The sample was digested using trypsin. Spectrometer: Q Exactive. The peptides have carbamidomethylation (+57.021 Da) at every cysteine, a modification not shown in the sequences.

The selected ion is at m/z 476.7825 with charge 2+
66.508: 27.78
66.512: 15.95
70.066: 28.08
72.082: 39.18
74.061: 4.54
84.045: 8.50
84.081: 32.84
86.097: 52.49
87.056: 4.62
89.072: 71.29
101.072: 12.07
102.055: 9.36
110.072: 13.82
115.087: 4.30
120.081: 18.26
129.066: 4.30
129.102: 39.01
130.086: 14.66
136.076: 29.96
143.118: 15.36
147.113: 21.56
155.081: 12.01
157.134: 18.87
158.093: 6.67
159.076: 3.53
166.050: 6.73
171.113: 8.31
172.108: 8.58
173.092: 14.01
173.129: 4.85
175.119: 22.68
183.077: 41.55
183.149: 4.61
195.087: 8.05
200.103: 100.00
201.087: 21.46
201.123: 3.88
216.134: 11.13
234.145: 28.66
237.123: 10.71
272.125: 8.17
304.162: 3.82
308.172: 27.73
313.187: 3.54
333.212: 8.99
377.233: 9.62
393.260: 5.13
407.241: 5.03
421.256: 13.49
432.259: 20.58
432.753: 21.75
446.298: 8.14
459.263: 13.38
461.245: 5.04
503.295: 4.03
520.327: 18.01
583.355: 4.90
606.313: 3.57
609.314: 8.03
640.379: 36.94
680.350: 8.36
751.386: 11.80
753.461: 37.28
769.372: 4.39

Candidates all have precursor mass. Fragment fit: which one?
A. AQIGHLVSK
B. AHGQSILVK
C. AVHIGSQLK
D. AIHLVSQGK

Choose A, AQIGHLVSK.

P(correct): 99%
What each peak is: imm. V 72.08; imm. Q-NH3 84.05; imm. K-NH3 84.08; imm. L/I 86.10; imm. Q 101.07; imm. H 110.07; y1-H2O 129.10; y1-NH3 130.09; internal IG-CO 143.12; y1 147.11; internal IG 171.11; a2 172.11; b2-NH3 183.08; internal GH 195.09; b2 200.10; y2-H2O 216.13; y2 234.15; internal IGH 308.17; b3 313.19; y3 333.21; y7++ 377.23; internal GHLV 407.24; internal IGHL 421.26; y8-H2O++ 432.26; y8-NH3++ 432.75; y4 446.30; y5 583.36; y6 640.38; y7 753.46